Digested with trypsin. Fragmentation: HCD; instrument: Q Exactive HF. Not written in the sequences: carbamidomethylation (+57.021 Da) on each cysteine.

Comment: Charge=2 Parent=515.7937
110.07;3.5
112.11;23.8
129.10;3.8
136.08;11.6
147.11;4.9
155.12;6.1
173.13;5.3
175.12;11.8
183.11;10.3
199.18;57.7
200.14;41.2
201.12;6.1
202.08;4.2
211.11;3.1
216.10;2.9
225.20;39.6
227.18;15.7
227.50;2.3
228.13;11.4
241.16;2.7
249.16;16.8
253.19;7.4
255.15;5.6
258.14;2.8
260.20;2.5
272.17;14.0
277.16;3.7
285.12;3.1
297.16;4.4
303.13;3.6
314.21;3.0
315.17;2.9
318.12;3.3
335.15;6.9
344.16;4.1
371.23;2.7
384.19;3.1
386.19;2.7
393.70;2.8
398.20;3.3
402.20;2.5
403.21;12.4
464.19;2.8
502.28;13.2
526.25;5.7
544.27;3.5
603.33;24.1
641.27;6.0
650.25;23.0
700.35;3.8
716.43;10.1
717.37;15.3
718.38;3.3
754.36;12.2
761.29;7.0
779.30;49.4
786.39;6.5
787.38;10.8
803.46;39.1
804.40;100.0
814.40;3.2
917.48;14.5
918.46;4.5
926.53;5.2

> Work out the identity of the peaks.
mz,ion
175.12,y1
272.17,y2
403.21,y3
502.28,y4
603.33,y5
717.37,y6
804.40,y7
917.48,y8
227.18,b2
314.21,b3
255.15,y2-NH3
386.19,y3-NH3
700.35,y6-NH3
786.39,y7-H2O
787.38,y7-NH3
393.70,y7-H2O++
199.18,a2
173.13,LS-CO internal
183.11,LS-H2O internal
201.12,LS internal
202.08,SN internal
285.12,SNT-H2O internal
297.16,LSN-H2O internal
303.13,SNT internal
315.17,LSN internal
402.20,SNTV internal

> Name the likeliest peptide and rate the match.
LLSNTVMPR 0.90

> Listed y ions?
y1, y2, y3, y4, y5, y6, y7 and y8.

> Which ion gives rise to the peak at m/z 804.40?
At m/z 804.40 the ion is y7, which denotes the last 7 residues (SNTVMPR), charge 1+.